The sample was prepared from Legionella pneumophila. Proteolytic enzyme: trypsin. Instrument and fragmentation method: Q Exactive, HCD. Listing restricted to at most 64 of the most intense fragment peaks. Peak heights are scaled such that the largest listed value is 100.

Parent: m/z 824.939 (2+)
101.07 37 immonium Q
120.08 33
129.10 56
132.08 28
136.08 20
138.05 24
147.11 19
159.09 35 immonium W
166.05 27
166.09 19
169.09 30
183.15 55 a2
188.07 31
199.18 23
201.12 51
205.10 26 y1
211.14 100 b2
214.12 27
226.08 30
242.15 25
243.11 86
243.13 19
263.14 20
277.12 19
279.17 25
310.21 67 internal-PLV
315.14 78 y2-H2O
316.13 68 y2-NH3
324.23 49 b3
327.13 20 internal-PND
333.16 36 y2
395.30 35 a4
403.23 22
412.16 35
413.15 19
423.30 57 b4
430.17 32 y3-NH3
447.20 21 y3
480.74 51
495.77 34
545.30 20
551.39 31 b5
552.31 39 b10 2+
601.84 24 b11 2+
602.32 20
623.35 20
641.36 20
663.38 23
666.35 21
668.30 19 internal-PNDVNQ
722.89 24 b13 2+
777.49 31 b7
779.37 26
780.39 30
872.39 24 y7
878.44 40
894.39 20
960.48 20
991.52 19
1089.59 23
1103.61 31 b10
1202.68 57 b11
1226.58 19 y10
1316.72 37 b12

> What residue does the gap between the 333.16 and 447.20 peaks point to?
With a residue mass of 114.04, asparagine (N) matches the gap of 114.04.

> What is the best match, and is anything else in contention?
IPLVKPEPNDVNQW (0.99)

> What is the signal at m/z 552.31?
Ion: b10 2+. m/z: 552.31. Corresponds to the first 10 residues (IPLVKPEPND), charge 2+.

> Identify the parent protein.
TolC family outer membrane protein (JBK99_12875, A0A378KD96), residues 225 to 238; number of other genes with the same peptide: 4.